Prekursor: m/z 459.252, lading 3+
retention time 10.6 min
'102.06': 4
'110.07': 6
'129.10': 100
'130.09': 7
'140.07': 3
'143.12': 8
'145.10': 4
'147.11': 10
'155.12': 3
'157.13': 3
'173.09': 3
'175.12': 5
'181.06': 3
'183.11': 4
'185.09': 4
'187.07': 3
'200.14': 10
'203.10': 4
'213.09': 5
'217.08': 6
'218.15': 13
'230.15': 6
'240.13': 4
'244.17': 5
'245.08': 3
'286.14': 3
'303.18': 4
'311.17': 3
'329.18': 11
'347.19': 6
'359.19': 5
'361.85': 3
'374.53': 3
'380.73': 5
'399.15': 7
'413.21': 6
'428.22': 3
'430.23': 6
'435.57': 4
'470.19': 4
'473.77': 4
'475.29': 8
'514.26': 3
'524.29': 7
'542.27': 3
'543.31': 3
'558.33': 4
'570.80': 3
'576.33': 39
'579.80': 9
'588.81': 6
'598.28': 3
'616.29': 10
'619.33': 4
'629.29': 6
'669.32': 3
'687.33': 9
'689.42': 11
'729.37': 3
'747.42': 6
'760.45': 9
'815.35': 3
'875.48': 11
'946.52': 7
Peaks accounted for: [(147.11, "y1"), (218.15, "y2"), (347.19, "y3"), (475.29, "y4"), (576.33, "y5"), (689.42, "y6"), (760.45, "y7"), (380.73, "y7²⁺"), (875.48, "y8"), (946.52, "y9"), (473.77, "y9²⁺"), (524.29, "y10²⁺"), (588.81, "y11²⁺"), (435.57, "y12³⁺"), (200.14, "b2"), (329.18, "b3"), (430.23, "b4"), (616.29, "b6"), (687.33, "b7"), (579.80, "b11²⁺"), (129.10, "y1-H2O"), (130.09, "y1-NH3"), (558.33, "y5-H2O"), (183.11, "b2-NH3"), (311.17, "b3-H2O"), (598.28, "b6-H2O"), (669.32, "b7-H2O"), (570.80, "b11-H2O²⁺"), (145.10, "internal TA-CO"), (173.09, "internal TA"), (187.07, "internal AD"), (230.15, "internal TK"), (359.19, "internal KET"), (102.06, "immonium E")]
Likeliest peptide: AKETADAITKEAK
Conf.: almost certain, 99%
Could also be: n/a
Modifications: none
Chemical formula: C58H102N16O22
Monoisotopic mass: 1374.7355 Da
Explained intensity: 73%
Bonds covered: 12 of 12
From protein: Receptor expression-enhancing protein 5 (REEP5, Q00765)
Organism: Homo sapiens
Neutral mass: 1374.734 Da
Order not shown by the fragments: none

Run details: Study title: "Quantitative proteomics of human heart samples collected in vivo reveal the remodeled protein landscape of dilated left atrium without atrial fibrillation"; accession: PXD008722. The sample material stems from Homo sapiens. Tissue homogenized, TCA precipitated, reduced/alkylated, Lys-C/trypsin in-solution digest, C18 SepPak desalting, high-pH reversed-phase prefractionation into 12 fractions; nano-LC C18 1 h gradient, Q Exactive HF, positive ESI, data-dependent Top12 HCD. Experimental condition: material: right atrium biopsy; clinical group: mitral valve regurgitation; fraction: 1. For digestion, trypsin was used. MS/MS fragmentation: HCD.